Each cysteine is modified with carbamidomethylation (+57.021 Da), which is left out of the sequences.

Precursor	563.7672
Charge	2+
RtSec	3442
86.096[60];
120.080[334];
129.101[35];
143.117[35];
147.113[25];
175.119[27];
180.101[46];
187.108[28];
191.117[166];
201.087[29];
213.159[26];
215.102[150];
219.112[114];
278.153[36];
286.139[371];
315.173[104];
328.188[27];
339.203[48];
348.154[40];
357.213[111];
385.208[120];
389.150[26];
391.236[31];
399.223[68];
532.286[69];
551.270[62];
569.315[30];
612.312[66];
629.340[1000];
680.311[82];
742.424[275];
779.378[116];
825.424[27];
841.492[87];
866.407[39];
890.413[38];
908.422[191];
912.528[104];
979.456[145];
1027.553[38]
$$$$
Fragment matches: 86.10 = immonium L/I, 120.08 = immonium F, 129.10 = y1-18, 147.11 = y1, 191.12 = a2, 219.11 = b2, 278.15 = y2, 348.15 = b3, 389.15 = internal-VEC, 391.24 = y3, 551.27 = y4, 680.31 = y5, 779.38 = y6, 890.41 = y7-18, 908.42 = y7, 979.46 = y8
Candidates:
  FAEVECIMK | 0.99
Mods: only the fixed ones; Precursor mass error: -0.0 ppm; Explained intensity: 34%; Cleavages seen: 8 of 8; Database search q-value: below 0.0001; Residues the ladder does not order: none

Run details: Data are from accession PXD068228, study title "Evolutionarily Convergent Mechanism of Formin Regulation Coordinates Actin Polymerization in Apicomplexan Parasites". The biological material was derived from Toxoplasma gondii ME49. Recorded for this sample: strain: ME49; extract: in-gel tryptic digest. Proteins were digested with trypsin. Data acquired on Orbitrap Eclipse.